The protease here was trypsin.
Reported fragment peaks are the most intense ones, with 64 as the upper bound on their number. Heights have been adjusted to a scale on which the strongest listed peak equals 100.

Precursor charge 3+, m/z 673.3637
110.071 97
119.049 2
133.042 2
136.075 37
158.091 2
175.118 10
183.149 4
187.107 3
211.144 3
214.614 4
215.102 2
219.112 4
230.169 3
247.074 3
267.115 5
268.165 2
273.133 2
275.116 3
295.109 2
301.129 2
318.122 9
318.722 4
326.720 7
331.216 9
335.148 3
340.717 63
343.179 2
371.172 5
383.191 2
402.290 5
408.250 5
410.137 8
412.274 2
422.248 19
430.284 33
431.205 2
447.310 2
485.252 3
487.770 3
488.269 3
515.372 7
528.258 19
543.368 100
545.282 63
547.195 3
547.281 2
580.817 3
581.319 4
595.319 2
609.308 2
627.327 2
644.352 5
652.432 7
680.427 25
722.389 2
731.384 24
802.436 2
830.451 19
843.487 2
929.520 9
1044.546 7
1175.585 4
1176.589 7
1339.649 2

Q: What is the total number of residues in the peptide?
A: Number of residues: 15.

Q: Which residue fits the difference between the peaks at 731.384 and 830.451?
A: The gap is 99.067, which matches valine (V), residue mass 99.068.

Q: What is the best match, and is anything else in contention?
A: (tmt)-TVLHYMDVVSVPLC(cam)R
Estimated confidence: 0.99

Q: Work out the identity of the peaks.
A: 543.37 b3; 110.07 Imm-H; 340.72 b4++; 545.28 y4; 136.08 Imm-Y; 430.28 b2; 680.43 b4; 731.38 y6; 422.25 b5++; 528.26 y4-NH3; 830.45 y7; 175.12 y1; 929.52 y8; 318.12 y2-NH3; 331.22 b1; 410.14 internal-YMD; 652.43 a4; 515.37 a3; 1044.55 y9; 644.35 y5; 267.12 internal-YM-CO; 402.29 a2; 371.17 internal-PLC(cam); 1175.59 y10; 183.15 internal-PL-CO; 230.17 tag ion; 187.11 internal-VS; 335.15 y2; 211.14 internal-PL; 247.07 internal-MD; 547.20 internal-HYMD; 488.27 b6++ isotope; 487.77 b6++; 215.10 internal-DV; 158.09 y1-NH3; 295.11 internal-YM; 273.13 internal-HY-CO; 431.21 y3-NH3; 301.13 internal-HY; 412.27 b2-H2O; 843.49 b5; 133.04 Imm-C(cam); 627.33 y5-NH3

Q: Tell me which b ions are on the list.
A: b1, b2, b3, b4, b5 and b6.

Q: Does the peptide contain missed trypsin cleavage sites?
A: Count: 0.

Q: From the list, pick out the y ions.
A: y1, y2, y4, y5, y6, y7, y8, y9 and y10.

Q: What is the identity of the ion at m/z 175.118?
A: Peak m/z 175.118 -> y1: the last residue (R), charge 1+.